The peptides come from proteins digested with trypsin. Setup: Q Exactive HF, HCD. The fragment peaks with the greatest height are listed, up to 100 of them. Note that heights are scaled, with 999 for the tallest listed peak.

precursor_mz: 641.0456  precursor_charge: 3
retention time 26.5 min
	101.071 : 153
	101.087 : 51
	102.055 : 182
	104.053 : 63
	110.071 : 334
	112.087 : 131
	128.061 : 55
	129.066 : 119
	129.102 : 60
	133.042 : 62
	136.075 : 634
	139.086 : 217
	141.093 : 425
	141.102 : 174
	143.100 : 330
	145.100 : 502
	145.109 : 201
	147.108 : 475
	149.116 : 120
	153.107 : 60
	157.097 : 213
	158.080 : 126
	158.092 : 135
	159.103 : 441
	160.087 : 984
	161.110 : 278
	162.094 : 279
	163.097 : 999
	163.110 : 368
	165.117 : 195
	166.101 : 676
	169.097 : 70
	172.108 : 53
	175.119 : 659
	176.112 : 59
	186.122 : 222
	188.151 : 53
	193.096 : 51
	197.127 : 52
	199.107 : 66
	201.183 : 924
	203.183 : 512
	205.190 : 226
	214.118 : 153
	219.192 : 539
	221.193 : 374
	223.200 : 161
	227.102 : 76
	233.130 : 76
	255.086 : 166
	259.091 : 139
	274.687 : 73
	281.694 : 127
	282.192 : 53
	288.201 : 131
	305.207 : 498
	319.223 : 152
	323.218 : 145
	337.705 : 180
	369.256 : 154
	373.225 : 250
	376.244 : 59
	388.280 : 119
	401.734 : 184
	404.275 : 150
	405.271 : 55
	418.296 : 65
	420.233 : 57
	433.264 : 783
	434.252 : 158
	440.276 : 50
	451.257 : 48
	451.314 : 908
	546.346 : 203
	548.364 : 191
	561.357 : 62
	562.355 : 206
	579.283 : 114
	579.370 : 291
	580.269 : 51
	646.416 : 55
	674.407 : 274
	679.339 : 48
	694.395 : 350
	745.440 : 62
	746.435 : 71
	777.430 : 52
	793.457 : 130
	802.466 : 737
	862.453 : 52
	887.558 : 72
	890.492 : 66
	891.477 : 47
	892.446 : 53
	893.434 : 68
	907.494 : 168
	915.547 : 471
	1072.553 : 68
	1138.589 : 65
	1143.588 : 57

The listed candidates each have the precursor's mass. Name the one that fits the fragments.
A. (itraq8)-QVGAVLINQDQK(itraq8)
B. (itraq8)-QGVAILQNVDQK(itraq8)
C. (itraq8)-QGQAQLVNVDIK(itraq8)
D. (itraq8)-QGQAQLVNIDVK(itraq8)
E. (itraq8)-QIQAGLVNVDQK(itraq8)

Candidate E: (itraq8)-QIQAGLVNVDQK(itraq8). Matched b and y fragment ions: 4 for A, 5 for B, 2 for C, 2 for D and 10 for E.

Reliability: 0.99
Fragment assignments: 451.314 = y1, 579.370 = y2, 694.395 = y3, 793.457 = y4, 907.494 = y5, 433.264 = b1, 546.346 = b2, 674.407 = b3, 745.440 = b4, 802.466 = b5, 915.547 = b6, 561.357 = y2-H2O, 890.492 = y5-NH3, 405.271 = a1, 646.416 = a3, 101.071 = imm(Q), 305.207 = whole tag